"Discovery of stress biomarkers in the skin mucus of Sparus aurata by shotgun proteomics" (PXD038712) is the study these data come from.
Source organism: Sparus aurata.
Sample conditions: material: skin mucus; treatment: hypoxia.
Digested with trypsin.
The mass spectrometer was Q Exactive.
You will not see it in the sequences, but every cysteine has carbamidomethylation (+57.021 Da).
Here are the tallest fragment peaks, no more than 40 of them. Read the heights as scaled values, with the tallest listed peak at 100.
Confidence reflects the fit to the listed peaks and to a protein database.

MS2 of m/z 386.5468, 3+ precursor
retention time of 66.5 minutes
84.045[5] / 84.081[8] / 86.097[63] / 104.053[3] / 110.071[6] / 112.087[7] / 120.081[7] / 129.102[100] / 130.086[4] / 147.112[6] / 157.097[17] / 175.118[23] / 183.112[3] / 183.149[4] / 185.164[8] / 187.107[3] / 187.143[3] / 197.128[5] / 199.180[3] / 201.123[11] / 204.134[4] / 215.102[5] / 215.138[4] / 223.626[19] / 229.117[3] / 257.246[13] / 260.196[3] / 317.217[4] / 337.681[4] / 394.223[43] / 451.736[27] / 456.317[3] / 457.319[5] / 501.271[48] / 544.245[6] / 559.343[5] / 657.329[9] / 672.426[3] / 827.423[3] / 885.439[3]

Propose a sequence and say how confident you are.
GVVDILDRDR
P(correct): 99%

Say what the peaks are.
ion	m/z
a2	129.102
immonium L/I	86.097
y8^2	501.271
y6^2	394.223
y7^2	451.736
y1	175.118
y3^2	223.626
b2	157.097
internal DI-28	201.123
y5-17	657.329
immonium R-17	112.087
y4-17	544.245
internal VD	215.102
y5^2	337.681
internal DI	229.117
internal VD-28	187.107
y7-17	885.439

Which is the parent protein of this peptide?
Desmoplakin b (LOC115591463, A0A671W225), residues 2052 to 2061.

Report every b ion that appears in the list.
b2.

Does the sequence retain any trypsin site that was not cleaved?
Missed cleavage count: 1; located after R8.